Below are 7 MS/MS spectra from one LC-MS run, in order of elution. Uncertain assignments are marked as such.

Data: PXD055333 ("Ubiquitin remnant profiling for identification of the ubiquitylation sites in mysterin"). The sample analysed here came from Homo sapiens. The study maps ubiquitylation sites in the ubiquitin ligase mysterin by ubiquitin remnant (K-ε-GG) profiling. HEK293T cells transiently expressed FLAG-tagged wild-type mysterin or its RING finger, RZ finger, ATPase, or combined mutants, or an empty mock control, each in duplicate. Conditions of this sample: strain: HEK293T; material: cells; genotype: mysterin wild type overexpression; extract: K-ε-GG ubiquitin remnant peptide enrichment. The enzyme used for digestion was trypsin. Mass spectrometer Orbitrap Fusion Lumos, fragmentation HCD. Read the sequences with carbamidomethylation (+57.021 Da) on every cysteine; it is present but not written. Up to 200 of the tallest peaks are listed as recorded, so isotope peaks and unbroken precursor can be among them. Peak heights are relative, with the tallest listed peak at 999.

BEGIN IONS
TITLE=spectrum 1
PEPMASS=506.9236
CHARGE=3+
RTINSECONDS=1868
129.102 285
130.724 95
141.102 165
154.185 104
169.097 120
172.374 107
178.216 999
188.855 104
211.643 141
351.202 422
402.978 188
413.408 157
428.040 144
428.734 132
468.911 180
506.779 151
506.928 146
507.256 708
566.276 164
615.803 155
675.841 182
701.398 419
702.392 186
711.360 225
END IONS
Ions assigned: no assignments
Hits: unidentified

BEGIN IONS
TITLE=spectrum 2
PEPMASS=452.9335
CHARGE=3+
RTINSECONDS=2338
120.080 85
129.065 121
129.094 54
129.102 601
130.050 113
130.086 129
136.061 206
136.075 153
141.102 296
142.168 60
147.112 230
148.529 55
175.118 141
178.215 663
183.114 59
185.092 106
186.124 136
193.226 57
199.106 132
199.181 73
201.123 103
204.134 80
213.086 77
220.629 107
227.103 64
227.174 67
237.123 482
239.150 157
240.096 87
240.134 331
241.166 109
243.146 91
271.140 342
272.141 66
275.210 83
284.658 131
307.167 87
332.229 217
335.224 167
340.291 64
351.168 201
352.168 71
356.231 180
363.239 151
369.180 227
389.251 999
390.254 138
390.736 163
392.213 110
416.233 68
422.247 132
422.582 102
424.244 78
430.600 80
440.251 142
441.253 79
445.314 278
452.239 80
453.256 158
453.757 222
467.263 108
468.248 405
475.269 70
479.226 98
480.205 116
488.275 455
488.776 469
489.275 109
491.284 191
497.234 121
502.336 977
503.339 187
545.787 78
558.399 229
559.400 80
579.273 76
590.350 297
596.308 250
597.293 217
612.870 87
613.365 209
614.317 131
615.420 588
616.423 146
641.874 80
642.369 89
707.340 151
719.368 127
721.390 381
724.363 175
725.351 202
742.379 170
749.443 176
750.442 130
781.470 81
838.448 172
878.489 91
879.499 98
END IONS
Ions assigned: 147.112 [y1+ +K]; 204.134 [y2+ +G]; 332.229 [y3+ +K]; 389.251 [y4+ +G]; 502.336 [y5+ +L]; 615.420 [y6+ +I]; 742.379 [b5+]; 129.102 [y1-H2O+]; 130.086 [y1-NH3+]; 186.124 [y2-H2O+]; 724.363 [b5-H2O+]; 725.351 [b5-NH3+]; 243.146 [int(GKG)]; 356.231 [int(LGKG)]; 390.254 [y4+ M+1]; 503.339 [y5+ M+1]; 616.423 [y6+ M+1]
Hits:
1. EEQK(gg)IILGKGK (probable, 95%)
Calculated mass: 1355.7773 Da
Bonds covered: 6 of 10

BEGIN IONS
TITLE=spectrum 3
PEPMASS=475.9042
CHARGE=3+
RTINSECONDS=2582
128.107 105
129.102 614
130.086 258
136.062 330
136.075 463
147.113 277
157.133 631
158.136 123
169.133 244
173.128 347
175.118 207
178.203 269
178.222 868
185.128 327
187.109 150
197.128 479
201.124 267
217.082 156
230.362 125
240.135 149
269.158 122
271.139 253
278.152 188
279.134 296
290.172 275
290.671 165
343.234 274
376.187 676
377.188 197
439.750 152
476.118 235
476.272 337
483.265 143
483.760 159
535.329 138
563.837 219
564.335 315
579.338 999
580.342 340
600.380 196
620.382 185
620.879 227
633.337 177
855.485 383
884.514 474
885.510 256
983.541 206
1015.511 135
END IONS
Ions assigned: no assignments
Hits: no confident match

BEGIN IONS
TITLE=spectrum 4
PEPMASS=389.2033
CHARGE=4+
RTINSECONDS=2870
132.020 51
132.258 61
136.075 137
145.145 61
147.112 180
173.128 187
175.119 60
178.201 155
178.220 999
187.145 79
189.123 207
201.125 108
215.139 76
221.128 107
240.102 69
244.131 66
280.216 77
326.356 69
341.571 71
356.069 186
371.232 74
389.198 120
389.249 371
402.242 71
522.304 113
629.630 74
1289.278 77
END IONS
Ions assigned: no assignments
Hits: unidentified

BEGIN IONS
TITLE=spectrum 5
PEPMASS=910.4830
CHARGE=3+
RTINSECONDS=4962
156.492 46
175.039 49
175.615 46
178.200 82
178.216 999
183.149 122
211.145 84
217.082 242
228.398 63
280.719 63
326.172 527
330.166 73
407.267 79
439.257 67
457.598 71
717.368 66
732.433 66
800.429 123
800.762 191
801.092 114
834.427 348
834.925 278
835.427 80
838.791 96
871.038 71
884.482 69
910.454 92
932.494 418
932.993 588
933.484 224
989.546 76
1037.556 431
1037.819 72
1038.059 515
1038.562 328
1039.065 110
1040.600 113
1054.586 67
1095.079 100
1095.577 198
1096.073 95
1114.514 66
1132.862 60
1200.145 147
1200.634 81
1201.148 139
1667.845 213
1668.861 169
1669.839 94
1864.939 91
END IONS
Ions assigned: no assignments
Hits: no reliable match

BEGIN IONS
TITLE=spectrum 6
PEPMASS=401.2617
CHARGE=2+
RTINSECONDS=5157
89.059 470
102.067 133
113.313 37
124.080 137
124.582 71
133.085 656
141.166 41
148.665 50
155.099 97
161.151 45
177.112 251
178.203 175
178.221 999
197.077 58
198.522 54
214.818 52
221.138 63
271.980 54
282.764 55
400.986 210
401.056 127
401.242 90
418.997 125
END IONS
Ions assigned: no assignments
Hits: no confident match

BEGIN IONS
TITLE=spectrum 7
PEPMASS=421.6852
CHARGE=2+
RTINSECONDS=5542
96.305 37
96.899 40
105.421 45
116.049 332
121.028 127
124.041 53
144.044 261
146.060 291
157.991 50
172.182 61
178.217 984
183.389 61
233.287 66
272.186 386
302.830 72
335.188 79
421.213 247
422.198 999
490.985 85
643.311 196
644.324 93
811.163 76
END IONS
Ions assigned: no assignments
Hits: unidentified